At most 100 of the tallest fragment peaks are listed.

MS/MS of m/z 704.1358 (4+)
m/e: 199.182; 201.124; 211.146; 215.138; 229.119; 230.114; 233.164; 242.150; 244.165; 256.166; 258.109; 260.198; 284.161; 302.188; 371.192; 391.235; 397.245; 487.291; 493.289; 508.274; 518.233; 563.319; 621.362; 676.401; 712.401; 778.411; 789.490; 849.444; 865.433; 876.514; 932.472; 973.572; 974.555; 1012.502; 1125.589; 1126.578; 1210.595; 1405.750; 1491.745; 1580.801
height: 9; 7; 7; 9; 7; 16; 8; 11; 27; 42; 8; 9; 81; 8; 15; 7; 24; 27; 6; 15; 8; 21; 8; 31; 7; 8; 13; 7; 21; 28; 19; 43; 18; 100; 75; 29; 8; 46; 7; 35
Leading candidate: ADVHLLEATLM[Oxidation]LQELFPSILATFPK (90%)
Calculated monoisotopic mass: 2812.5085 Da | Bond coverage: 11 of 24 | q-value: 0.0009 | Observed mass: 2812.514 Da
Ion assignments: [(973.57, "y(9)"), (1580.80, "b(14)"), (676.40, "y(6)"), (876.51, "y(8)"), (487.29, "y(9)++"), (244.17, "y(2)"), (563.32, "y(5)"), (932.47, "b(9)-H2O"), (371.19, "internal-LQE"), (789.49, "y(7)"), (778.41, "b(7)"), (1210.60, "b(11)"), (391.24, "y(3)"), (849.44, "b(8)")]

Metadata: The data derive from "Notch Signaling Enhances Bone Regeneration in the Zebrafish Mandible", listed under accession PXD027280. Sample source (organism): Danio rerio. Conditions of this sample: material: regenerating mandible tissue. The protease here was trypsin. Instrument = Q Exactive HF. The software merged each recognised isotope cluster into one peak at charge 1.